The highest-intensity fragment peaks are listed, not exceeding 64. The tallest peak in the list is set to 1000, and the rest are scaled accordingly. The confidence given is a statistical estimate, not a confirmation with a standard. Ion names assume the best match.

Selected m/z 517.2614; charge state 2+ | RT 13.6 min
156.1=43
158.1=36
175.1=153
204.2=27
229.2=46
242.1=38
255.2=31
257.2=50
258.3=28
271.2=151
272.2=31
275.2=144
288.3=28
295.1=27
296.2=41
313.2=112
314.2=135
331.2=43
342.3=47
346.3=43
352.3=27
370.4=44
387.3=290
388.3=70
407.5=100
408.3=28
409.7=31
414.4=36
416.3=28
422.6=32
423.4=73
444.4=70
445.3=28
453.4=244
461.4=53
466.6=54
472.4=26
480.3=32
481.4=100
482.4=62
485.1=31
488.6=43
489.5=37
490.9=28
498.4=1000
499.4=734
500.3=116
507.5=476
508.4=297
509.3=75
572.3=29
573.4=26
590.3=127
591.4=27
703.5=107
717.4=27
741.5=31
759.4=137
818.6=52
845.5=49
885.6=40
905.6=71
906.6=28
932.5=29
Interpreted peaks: 275.2 = y2 +KK, 461.4 = y4 +AD, 590.3 = y5 +E, 703.5 = y6 +I, 352.3 = y6^2, 818.6 = y7 +D, 905.6 = y8 +S, 453.4 = y8^2, 331.2 = b4, 759.4 = b8, 257.2 = y2-18, 572.3 = y5-18, 313.2 = b4-18, 416.3 = a5, 591.4 = y5+i, 906.6 = y8+i
Candidates:
  GASDIEADKK [99%]
PTMs: none
Calculated mass: 1032.5088 Da
Mass error: -0.5 ppm
Bonds covered: 6 of 9
Protein match: Phosphoglucomutase (pgm, Q186D0)
Residues: 540-549
Precursor neutral mass: 1032.508 Da

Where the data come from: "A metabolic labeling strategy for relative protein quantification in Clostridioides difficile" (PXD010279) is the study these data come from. Sample source (organism): Clostridioides difficile 630. Conditions of this sample: strain: 630Δerm; material: cells; extract: cytosolic protein fraction; medium: brain heart infusion (BHI) complex medium; time: late exponential phase; internal standard: 15N-labelled cells grown on 15N-CDCM. Digestion: trypsin. Recorded with CID fragmentation (instrument: LTQ Orbitrap Velos). Fragment m/z values are accurate only to about 0.5.